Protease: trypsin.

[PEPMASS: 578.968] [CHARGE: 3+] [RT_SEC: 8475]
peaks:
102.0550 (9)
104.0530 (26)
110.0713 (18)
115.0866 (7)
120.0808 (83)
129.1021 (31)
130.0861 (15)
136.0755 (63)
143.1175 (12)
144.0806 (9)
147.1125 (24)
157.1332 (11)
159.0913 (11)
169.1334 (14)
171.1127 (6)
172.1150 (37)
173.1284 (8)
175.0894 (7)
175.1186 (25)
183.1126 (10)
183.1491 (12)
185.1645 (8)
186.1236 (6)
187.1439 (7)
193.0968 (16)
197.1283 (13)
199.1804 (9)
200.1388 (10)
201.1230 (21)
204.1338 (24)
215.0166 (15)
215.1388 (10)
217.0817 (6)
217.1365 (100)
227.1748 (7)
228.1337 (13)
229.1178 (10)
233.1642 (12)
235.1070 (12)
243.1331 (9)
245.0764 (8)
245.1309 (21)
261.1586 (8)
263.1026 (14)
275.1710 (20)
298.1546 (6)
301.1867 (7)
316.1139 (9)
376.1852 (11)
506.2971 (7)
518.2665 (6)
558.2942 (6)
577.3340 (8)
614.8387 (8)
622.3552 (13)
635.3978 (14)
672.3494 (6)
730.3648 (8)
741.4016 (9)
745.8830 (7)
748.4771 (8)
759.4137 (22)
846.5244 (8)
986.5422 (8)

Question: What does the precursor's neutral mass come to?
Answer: A neutral mass of 1733.882 Da follows from (m/z − 1.00728) × 3.

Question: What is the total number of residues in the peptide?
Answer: The peptide is 15 residues long.

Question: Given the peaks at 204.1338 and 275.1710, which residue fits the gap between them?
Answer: The interval measures 71.0372 and matches alanine (A), residue mass 71.0371.

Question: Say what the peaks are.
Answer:
- imm. E, 102.0550
- imm. M, 104.0530
- imm. H, 110.0713
- imm. F, 120.0808
- y1-H2O, 129.1021
- y1-NH3, 130.0861
- imm. Y, 136.0755
- y1, 147.1125
- y2-H2O, 186.1236
- int. NL-CO, 200.1388
- int. DI-CO, 201.1230
- y2, 204.1338
- int. IE-CO, 215.1388
- a2, 217.1365
- int. NL, 228.1337
- int. DI, 229.1178
- int. LF-CO, 233.1642
- int. YA, 235.1070
- int. IE, 243.1331
- b2, 245.1309
- int. LF, 261.1586
- int. FD, 263.1026
- y3, 275.1710
- int. LFD, 376.1852
- y10^2, 558.2942
- y11^2, 614.8387
- y6, 622.3552
- y12^2, 672.3494
- y13^2, 745.8830
- y7, 759.4137
- y9, 986.5422

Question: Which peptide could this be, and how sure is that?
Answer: MLFDIENLHYAIAGK (99%)

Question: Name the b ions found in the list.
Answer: b2.